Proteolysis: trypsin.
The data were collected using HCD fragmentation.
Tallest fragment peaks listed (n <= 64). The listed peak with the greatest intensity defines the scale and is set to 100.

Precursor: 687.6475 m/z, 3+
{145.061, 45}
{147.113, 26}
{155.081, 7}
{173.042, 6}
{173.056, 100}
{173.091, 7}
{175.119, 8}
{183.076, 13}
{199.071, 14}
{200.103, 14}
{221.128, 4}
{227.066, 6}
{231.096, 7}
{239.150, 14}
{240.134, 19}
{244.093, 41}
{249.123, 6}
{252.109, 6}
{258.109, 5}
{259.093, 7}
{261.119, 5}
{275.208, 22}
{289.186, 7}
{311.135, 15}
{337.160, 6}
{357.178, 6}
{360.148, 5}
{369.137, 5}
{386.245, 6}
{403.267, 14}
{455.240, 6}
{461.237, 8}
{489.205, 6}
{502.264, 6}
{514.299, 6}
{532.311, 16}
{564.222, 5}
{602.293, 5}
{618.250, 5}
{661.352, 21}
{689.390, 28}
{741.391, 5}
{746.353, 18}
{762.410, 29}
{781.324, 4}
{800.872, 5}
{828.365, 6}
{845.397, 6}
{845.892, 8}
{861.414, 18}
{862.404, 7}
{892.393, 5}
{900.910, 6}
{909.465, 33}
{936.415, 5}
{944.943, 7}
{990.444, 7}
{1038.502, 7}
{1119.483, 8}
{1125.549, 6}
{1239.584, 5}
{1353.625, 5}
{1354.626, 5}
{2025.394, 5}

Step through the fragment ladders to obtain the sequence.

For the precursor at m/z 687.6475 in charge state 3+, the neutral mass is 2059.921 Da.

y series from the C-terminal end, starting value H2O + H+ (19.018):
y1 147.113: +128.095 = K
y2 275.208: +128.095 = K
y3 403.267: +128.059 = Q
y4 532.311: +129.044 = E
y5 661.352: +129.041 = E
y6 762.410: +101.058 = T
y7 909.465: +147.055 = F
y8 1038.502: +129.037 = E
y9 1125.549: +87.047 = S
y10 1239.584: +114.035 = N
y11 1353.625: +114.041 = N
End of the y ladder to MH+: 707.30 = a gap, not read here

From the N-terminus, the b series, with one proton (1.007) as its origin:
b? 173.056: +172.049 = a gap that fits D + G (order open)
b? 244.093: +71.037 = A

Across the two ladders, b 244.093 to the complement of y 1353.625: 464.22 = a gap, not read here

Sequence with mass gaps: [gap 172.049]A[gap 464.22]NNSEFTEEQKK.

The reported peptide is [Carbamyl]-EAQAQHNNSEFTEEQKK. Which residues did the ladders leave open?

172.049: [Carbamyl]-E, 172.048 by calculation
464.22: QAQH, 464.213 by calculation
The whole peptide comes to 2059.920 Da, against 2059.921 measured.

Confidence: 99%
Assignments:
145.06  a1
147.11  y1
173.06  b1
200.10  AQ internal
221.13  FT-CO internal
231.10  TE internal
244.09  b2
249.12  FT internal
252.11  HN internal
258.11  EQ internal
259.09  EE internal
275.21  y2
337.16  AQH internal
386.25  y3-NH3
403.27  y3
455.24  y7²⁺
514.30  y4-H2O
532.31  y4
661.35  y5
762.41  y6
800.87  y13-H2O²⁺
845.40  y14²⁺
845.89  y14²⁺ M+1
900.91  y15-NH3²⁺
909.47  y7
944.94  y16²⁺
1038.50  y8
1125.55  y9
1239.58  y10
1353.63  y11
1354.63  y11 M+1